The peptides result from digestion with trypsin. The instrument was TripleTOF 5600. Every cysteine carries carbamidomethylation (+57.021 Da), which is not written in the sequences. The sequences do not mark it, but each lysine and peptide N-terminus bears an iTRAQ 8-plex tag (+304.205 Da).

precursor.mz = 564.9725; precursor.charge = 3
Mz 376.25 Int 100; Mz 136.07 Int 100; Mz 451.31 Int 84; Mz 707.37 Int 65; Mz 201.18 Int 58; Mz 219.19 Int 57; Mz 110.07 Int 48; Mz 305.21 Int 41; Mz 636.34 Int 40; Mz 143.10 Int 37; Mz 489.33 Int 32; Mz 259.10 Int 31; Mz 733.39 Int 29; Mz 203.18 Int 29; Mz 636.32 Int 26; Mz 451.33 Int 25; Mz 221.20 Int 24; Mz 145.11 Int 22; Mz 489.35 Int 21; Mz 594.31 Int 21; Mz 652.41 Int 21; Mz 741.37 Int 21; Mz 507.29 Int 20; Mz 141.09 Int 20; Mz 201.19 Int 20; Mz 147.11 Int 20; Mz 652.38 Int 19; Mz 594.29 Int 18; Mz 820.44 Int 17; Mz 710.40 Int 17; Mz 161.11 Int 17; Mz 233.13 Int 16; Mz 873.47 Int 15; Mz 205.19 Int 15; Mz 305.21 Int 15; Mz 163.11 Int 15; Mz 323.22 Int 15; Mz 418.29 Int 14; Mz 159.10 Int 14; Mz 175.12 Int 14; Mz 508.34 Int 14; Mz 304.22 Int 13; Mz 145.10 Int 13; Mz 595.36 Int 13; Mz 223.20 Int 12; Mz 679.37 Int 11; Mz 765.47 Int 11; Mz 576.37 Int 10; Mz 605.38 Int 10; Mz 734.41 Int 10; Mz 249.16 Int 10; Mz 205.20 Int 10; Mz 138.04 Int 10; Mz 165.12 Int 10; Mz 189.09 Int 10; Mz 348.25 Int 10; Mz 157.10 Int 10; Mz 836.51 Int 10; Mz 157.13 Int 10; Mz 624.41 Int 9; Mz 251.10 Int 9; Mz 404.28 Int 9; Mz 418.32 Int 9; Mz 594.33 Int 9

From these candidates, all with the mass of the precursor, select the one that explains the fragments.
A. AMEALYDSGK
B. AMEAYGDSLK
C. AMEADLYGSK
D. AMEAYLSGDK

Option A. Matched b and y ions stand at 10 for A, 5 for B, 6 for C and 6 for D.

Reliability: secure
Annotated peaks: 136.07 (immonium Y), 348.25 (a1), 376.25 (b1), 451.31 (y1), 507.29 (b2), 508.34 (y2), 595.36 (y3), 636.34 (b3), 679.37 (a4), 707.37 (b4), 710.40 (y4), 820.44 (b5), 873.47 (y5)